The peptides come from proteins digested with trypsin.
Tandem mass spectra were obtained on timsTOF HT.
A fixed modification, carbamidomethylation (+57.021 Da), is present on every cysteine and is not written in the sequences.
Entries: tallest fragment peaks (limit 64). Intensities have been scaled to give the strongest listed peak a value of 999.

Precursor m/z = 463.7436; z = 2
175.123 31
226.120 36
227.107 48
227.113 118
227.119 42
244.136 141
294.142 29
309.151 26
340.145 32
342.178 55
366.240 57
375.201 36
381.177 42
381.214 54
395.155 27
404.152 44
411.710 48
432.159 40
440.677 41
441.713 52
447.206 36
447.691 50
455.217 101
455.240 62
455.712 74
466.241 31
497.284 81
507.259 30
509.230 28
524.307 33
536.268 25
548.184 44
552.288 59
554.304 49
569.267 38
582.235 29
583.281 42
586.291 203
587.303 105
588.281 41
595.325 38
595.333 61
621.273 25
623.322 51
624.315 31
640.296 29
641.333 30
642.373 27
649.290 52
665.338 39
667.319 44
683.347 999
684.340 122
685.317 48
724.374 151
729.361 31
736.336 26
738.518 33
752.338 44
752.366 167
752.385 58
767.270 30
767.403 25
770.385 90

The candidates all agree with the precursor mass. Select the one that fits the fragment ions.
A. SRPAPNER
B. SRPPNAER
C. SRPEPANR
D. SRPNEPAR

Answer: B
Per candidate, the matched b and y ions number 6 for A, 8 for B, 5 for C and 6 for D.

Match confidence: 95%
Annotation:
m/z 375.201: y3
m/z 586.291: y5
m/z 683.347: y6
m/z 342.178: y6²⁺
m/z 244.136: b2
m/z 552.288: b5
m/z 623.322: b6
m/z 752.366: b7
m/z 569.267: y5-NH3
m/z 665.338: y6-H2O
m/z 411.710: y7-NH3²⁺
m/z 227.113: b2-NH3
m/z 595.333: a6
m/z 724.374: a7
m/z 455.240: prec-NH3²⁺